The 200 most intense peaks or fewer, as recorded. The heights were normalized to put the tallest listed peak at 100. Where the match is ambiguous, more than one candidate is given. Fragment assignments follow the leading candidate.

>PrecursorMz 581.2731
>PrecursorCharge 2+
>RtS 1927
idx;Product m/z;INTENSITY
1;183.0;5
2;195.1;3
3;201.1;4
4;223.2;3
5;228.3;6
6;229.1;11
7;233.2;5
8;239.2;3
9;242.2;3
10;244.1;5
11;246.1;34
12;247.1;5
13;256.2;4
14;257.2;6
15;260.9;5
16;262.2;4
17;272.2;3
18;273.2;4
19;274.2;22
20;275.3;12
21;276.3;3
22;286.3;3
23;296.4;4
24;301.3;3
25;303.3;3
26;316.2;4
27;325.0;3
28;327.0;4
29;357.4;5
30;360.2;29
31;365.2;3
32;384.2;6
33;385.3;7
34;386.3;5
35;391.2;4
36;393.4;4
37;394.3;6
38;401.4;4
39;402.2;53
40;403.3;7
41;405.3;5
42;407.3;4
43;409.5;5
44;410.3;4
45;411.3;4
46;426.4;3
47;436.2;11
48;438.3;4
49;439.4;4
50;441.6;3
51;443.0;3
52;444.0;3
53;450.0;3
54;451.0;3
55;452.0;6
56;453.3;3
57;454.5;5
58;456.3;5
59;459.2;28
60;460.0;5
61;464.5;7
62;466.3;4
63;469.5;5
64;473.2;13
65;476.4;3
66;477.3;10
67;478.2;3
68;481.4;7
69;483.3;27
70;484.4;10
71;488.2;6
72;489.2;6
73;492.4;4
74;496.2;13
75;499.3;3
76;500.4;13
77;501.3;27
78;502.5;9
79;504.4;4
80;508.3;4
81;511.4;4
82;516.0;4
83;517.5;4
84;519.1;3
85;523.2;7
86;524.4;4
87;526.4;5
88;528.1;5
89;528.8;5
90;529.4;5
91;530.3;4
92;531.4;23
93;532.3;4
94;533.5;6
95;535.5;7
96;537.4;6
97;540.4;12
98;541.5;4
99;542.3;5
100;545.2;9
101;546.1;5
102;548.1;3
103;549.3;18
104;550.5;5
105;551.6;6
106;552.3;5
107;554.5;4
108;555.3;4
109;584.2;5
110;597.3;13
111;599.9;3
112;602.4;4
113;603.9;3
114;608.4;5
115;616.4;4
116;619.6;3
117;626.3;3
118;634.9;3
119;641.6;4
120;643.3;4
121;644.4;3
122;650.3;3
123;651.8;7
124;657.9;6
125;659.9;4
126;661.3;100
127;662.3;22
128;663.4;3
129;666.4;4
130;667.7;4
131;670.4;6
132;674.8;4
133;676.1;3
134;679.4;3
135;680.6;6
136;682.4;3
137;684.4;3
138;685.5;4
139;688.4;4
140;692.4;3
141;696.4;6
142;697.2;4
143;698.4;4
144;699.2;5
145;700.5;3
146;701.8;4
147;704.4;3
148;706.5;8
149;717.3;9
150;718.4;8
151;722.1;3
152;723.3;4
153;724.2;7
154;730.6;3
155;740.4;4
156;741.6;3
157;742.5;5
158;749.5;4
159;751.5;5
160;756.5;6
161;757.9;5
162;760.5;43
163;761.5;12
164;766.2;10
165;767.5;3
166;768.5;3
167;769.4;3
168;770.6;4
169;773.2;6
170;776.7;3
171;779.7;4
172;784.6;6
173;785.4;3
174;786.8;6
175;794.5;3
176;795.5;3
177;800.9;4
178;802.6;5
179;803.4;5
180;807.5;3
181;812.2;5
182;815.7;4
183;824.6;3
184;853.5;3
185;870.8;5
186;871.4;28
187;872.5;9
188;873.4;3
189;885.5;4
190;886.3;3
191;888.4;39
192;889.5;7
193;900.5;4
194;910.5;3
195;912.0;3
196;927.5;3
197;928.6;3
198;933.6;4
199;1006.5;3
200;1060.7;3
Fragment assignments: 360.2 y3, 459.2 y4, 661.3 y6, 760.5 y7, 888.4 y8, 274.2 b2, 402.2 b3, 501.3 b4, 602.4 b5, 1006.5 b9, 871.4 y8-NH3, 256.2 b2-H2O, 384.2 b3-H2O, 483.3 b4-H2O, 246.1 a2, 473.2 a4, 403.3 b3 iso1, 460.0 y4 iso1, 484.4 b4-H2O iso1, 662.3 y6 iso1, 761.5 y7 iso1, 872.5 y8-NH3 iso1, 889.5 y8 iso1
Sequences that fit: {"C[Carbamidomethyl]LQVTTVGM[Oxidation]H": "very high, 99%"}
Calculated mass: 1160.5318 Da
Mass error: -0.1 ppm
Explained intensity: 38%
Bond coverage: 7 of 9
Precursor neutral mass: 1160.532 Da
Stretches of unproven order: C1-L2, G8-M9

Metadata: The analysed material came from Sus scrofa domesticus. Sample details: strain: Pietrain; material: epididymal spermatozoa; health: mature fertile; fraction: gel band 14; extract: SDS extraction, SDS-PAGE in-gel tryptic digest. The peptides come from proteins digested with trypsin. The mass spectrometer used was LTQ Orbitrap Velos, with CID as the fragmentation method. Low-resolution MS/MS; allow 0.5 m/z on fragment masses.